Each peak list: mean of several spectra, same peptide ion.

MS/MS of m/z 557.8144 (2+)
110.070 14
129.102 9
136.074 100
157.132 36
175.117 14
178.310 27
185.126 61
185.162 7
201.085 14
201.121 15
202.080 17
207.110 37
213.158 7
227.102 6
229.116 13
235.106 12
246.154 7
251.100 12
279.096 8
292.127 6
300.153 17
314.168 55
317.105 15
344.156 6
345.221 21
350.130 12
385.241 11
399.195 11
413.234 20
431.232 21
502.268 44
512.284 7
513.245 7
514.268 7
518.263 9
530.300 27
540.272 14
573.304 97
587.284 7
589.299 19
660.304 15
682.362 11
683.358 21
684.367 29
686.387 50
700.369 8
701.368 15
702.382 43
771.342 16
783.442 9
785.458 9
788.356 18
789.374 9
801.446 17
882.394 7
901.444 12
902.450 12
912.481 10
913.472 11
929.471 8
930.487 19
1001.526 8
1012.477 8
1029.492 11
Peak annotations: 175.117: y1 +R; 246.154: y2 +A; 431.232: y4 +AN; 502.268: y5 +A; 573.304: y6 +A; 702.382: y7 +L(ox); 801.446: y8 +V; 930.487: y9 +E; 1001.526: y10 +A; 185.126: b2 +LA; 314.168: b3 +E; 413.234: b4 +V; 912.481: y9-H2O; 913.472: y9-NH3; 157.132: a2; 385.241: a4; 201.085: int(AE); 201.121: int(L(ox)A); 229.116: int(EV); 300.153: int(AEV)
Candidate sequences:
1. LAEVL(ox)AAANAR (0.99)
Calculated monoisotopic mass: 1113.6142 Da
Matched intensity: 43%
Taxon: Escherichia coli

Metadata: The material is from Escherichia coli. The experiment used HCD for fragmentation.